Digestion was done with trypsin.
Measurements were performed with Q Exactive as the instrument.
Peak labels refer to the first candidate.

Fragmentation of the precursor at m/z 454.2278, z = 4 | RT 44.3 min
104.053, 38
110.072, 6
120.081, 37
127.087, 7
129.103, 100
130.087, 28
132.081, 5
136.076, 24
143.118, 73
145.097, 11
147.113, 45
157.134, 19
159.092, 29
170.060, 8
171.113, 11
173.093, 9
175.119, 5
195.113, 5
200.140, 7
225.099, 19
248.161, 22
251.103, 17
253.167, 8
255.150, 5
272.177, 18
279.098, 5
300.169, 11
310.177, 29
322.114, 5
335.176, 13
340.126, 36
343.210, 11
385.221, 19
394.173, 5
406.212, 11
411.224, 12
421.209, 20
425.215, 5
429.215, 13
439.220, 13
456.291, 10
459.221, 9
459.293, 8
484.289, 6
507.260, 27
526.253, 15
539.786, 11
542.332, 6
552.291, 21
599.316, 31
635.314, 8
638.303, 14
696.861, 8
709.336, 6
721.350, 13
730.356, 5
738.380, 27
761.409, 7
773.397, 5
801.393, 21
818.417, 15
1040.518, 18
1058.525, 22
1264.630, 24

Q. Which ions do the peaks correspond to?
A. y1-H2O (129.10), y1 (147.11), imm. M (104.05), b5 (599.32), y1-NH3 (130.09), y8^2 (507.26), imm. Y (136.08), b9 (1058.53), y2 (248.16), b7 (801.39), b3 (385.22), b9-H2O (1040.52), y4 (526.25), y3 (411.22), a4 (456.29), b2-NH3 (253.17), b2-NH3^2 (127.09), b4 (484.29), a7 (773.40), b6 (730.36)

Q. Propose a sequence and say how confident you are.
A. IRDVDMAKEMVDYTK (very strong)
Probable co-eluting peptide: SHDLVTAMTAGMK, 3+, precursor 454.56. Ions: b2 (225.10), y3 (335.18), b3 (340.13), y4 (406.21), y6 (638.30), y7 (709.34)